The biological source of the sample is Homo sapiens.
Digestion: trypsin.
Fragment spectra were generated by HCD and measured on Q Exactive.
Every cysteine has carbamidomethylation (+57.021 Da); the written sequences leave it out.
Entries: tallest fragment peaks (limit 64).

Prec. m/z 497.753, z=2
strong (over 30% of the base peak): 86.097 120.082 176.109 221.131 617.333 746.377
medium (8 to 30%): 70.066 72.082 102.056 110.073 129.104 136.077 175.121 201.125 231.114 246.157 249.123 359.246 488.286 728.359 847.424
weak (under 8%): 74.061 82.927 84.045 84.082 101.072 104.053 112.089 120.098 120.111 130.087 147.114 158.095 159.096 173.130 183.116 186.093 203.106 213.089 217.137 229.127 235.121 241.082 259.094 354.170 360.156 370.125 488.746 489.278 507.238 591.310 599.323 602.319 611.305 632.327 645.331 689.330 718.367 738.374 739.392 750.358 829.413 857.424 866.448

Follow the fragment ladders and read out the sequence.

A neutral mass of 993.491 Da follows from the precursor at m/z 497.753 with charge 2+.

In the y series, reading runs from the C-terminus and begins at water plus a proton (19.018):
y1 175.121: +156.103 = R
y2 246.157: +71.036 = A
y3 359.246: +113.089 = L/I
y4 488.286: +129.040 = E
y5 617.333: +129.047 = E
y6 746.377: +129.044 = E
y7 847.424: +101.047 = T
From the end of the y ladder to the whole peptide (MH+): 147.07 = F

With a calculated mass of 993.477 Da, FTEEELAR is the matched peptide. The mass differences alone cannot distinguish L from I.

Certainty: near certain
Peak labels: F immonium = 120.08, y6 = 746.38, L/I immonium = 86.10, a2 = 221.13, y5 = 617.33, y7 = 847.42, b2-H2O = 231.11, y1 = 175.12, y4 = 488.29, b2 = 249.12, y3 = 359.25, E immonium = 102.06, y2 = 246.16, y6-H2O = 728.36, E-H2O immonium = 84.05, T immonium = 74.06, b3-H2O = 360.16, int(EE) = 259.09, y7-H2O = 829.41, y5-H2O = 599.32, parent-H2O 2+ = 488.75, y1-NH3 = 158.10, R-NH3 immonium = 112.09